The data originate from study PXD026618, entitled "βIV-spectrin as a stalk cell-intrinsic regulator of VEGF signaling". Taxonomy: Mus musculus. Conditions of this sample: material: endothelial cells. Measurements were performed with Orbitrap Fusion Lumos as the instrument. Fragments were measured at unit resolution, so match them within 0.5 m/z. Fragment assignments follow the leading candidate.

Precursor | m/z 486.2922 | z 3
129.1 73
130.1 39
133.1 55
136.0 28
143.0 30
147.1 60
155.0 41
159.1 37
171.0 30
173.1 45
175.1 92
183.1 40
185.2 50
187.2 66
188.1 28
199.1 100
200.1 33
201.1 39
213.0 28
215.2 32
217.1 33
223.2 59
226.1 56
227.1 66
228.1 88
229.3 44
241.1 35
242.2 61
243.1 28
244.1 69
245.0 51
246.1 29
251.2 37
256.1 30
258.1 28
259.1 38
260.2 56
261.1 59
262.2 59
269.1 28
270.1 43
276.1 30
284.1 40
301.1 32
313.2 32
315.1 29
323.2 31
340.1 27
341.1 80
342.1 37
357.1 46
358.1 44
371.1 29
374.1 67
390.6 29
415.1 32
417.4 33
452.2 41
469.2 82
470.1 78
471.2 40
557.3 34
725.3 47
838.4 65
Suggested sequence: unassigned
Measured neutral mass: 1455.855 Da